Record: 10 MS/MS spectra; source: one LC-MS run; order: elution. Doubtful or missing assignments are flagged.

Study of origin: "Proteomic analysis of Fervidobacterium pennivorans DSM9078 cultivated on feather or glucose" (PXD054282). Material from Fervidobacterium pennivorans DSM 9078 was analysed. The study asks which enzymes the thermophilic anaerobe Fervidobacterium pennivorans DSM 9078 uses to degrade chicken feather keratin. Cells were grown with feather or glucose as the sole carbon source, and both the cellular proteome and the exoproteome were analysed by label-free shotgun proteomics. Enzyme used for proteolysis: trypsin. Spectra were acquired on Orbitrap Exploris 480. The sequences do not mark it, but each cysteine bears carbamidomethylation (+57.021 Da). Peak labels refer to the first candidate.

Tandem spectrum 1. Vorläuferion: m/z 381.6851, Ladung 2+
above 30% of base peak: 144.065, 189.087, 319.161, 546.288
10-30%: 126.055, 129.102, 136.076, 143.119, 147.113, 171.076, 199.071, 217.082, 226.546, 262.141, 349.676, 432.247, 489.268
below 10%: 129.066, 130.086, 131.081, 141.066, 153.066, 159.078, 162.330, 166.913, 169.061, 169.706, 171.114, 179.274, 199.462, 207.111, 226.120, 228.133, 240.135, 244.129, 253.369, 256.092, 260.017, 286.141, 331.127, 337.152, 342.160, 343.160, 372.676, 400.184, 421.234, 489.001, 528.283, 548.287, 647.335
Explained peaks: none
Best match: none found

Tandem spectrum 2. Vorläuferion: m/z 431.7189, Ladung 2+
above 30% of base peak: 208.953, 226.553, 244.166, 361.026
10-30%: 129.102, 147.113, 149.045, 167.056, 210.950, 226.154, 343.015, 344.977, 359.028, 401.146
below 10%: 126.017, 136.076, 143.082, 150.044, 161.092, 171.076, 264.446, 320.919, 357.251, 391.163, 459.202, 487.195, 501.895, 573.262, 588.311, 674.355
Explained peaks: none
Best match: unknown

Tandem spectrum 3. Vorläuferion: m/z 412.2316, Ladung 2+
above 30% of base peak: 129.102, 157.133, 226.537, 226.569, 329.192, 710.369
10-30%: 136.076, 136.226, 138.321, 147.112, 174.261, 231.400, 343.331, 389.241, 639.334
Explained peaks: y1 147.11; y3 389.24; y5 639.33; y6 710.37; y1-18 129.10; a2 157.13; immonium Y 136.08
Best match: LASYLEK
Match probability: 90%
PTMs: none; Calculated mass: 822.4487 Da; Precursor error: -0.1 ppm; Explained intensity: 38%; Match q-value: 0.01; Residues the ladder does not order: S3-Y4, L5-E6

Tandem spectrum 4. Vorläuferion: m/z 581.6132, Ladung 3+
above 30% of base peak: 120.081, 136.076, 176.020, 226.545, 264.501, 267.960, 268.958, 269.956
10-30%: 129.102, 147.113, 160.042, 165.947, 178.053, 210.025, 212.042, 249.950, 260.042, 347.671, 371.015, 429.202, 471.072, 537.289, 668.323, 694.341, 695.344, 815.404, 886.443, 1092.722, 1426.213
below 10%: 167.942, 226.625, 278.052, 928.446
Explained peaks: y1 147.11; y5 537.29; y6 668.32; y7 815.40; y8 886.44; b6 694.34; b6(2+) 347.67; b7(2+) 429.20; b8 928.45; y1-18 129.10; immonium F 120.08; immonium Y 136.08
Best match: M[+15.9949]PVHVNYAFMTSTTK
Match probability: 90%
PTMs: oxidation on M1; Calculated mass: 1741.8168 Da; Precursor error: +0.6 ppm; Explained intensity: 29%; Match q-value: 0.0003; Residues the ladder does not order: M1-N6, T11-T14

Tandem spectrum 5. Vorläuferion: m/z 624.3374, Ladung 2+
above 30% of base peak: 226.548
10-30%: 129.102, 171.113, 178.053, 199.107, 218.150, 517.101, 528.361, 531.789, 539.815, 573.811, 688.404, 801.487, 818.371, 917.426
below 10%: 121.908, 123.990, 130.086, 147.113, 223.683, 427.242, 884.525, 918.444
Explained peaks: y1 147.11; y2 218.15; y7 688.40; y8 801.49; y11(2+) 573.81; b2 199.11; b8 818.37; b9 917.43; y1-18 129.10; y1-17 130.09; y9-64 884.53; a2 171.11
Best match: TPTM[+15.9949]LSGNVIAK
Match probability: 99%
PTMs: oxidation on M4; Calculated mass: 1246.6591 Da; Precursor error: +0.9 ppm; Explained intensity: 44%; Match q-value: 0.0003; Residues the ladder does not order: T3-M4, S6-N8

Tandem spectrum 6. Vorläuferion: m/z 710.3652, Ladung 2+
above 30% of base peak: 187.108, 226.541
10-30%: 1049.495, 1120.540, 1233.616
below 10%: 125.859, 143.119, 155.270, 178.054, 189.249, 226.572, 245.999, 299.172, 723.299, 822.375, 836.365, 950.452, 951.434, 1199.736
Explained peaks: y9 1049.50; y10 1120.54; y11 1233.62; b2 187.11
Best match: SVLAIDCGTQSLR
Match probability: 75%
Other contenders: another sequence or form (25%)

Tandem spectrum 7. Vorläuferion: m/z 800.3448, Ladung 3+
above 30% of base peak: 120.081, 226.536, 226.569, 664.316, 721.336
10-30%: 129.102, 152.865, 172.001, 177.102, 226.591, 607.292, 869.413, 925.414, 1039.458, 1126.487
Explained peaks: y7 607.29; y8 664.32; y9 721.34; y11 925.41; y13 1039.46; y14 1126.49; immonium F 120.08
Best match: GGGFGGGSSFGGGSGFSGGGFGGGGFGGGR
Match probability: 60%
Other contenders: another sequence or form (40%)

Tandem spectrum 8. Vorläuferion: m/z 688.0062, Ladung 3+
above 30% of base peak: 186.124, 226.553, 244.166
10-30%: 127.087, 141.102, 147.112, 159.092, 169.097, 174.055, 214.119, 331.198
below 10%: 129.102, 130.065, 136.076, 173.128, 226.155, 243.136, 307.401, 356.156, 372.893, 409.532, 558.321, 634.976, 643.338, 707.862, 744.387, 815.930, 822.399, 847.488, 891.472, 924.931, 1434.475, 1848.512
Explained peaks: none
Best match: unassigned

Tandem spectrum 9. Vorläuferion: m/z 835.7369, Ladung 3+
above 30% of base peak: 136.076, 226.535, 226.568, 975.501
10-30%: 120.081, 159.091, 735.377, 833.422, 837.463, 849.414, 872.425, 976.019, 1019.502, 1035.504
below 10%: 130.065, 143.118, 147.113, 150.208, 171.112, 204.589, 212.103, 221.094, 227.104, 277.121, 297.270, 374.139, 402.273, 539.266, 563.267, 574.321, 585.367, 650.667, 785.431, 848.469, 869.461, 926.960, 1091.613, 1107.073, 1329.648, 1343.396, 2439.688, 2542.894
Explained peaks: y1 147.11; y4 402.27; y6 574.32; y9 833.42; y10 1019.50; b2 221.09; internal PEM[+15.9949] 374.14; internal PMPNV 539.27; immonium Y 136.08; immonium W 159.09
Best match: YGLPMPNVPEM[+15.9949]AAVWGAMGDALAK
Match probability: 85%
Other contenders: another sequence or form (15%)
PTMs: oxidation on M11; Calculated mass: 2504.1902 Da; Precursor error: -0.5 ppm; Explained intensity: 23%; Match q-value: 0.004; Residues the ladder does not order: Y1-G2, L3-V14, G16-M18, G19-D20, A21-A23

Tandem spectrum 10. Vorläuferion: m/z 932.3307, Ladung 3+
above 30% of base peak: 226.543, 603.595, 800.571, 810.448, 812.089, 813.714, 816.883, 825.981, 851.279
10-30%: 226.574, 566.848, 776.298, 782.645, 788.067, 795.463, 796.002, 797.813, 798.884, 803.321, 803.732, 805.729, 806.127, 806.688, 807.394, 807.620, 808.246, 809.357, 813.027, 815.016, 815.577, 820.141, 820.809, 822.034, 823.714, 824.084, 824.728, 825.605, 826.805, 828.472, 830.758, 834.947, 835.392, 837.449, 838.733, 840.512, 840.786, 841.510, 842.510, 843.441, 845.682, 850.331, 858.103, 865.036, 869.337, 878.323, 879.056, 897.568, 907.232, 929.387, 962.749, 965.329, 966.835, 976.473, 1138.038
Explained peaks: none
Best match: not identified